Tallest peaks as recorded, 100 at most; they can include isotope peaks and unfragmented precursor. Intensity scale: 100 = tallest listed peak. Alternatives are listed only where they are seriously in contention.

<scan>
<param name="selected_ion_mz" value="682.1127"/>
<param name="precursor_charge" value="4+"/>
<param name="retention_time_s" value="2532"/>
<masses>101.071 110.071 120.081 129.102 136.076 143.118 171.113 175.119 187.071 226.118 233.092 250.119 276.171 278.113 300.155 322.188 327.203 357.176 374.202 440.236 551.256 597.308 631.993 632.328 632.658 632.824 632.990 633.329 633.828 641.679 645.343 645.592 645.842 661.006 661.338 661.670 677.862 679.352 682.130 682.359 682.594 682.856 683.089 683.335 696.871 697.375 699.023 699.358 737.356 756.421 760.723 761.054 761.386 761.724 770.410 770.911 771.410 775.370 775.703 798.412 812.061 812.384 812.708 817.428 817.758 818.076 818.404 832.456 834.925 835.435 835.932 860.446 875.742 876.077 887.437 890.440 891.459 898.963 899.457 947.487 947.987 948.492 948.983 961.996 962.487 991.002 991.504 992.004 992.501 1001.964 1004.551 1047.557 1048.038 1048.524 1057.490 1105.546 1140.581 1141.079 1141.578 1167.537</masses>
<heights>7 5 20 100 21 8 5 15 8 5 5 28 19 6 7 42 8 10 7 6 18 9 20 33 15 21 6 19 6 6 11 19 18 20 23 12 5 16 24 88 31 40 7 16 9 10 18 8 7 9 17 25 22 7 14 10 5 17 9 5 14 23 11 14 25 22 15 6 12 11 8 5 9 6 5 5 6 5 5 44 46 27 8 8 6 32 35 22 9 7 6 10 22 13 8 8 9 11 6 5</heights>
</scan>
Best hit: FKGLGEISPQEFKAFIGEGMRLDR
Reliability: 99%
Chemical formula: C123H193N33O35S
Mass error: +5.8 ppm
Bonds covered: 15 of 23
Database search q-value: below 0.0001
Neutral mass: 2724.422 Da
Order not fixed by the main ion series: G5-E6, K13-A14, F15-E18, M20-D23
Peak assignments:
ion	m/z
y16²⁺ 13C	947.987
y16²⁺	947.487
y17²⁺ 13C	991.504
b6	632.328
y17²⁺	991.002
y16²⁺ 13C2	948.492
y22³⁺ 13C	817.758
y20³⁺ 13C	761.054
y17³⁺ 13C	661.338
y17²⁺ 13C2	992.004
y20³⁺ 13C2	761.386
immonium F	120.081
y17³⁺	661.006
y16³⁺	631.993
y23⁴⁺ 13C	645.592
b2	276.171
y23⁴⁺ 13C2	645.842
y20³⁺	760.723
b19³⁺	679.352
y1	175.119
y13²⁺	770.410
y22³⁺	817.428
y17³⁺ 13C2	661.670
y14²⁺	834.925
y23⁴⁺	645.343
y14²⁺ 13C	835.435
y20²⁺ 13C	1141.079
y18²⁺	1047.557
y13²⁺ 13C	770.911
y12²⁺ 13C	697.375
int(GLGE)	357.176
y12²⁺	696.871
y17²⁺ 13C3	992.501
y10²⁺	597.308
y20²⁺	1140.581
y14²⁺ 13C2	835.932
immonium Q	101.071
y6²⁺	374.202
int(LGE)	300.155
y20³⁺ 13C3	761.724
b8	832.456
y20²⁺ 13C2	1141.578
parent-NH3⁴⁺	677.862
y15-NH3²⁺	890.440
y21³⁺	798.412
y13²⁺ 13C2	771.410
y15²⁺	898.963

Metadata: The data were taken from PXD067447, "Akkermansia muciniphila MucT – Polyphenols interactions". Sample species: Akkermansia muciniphila ATCC BAA-835. Sample details: strain: MucT (ATCC BAA-835); material: cells; medium: basal medium; treatment: vehicle control; time: 12 h. Digestion was done with trypsin. Recorded with HCD fragmentation (instrument: Orbitrap Exploris 480).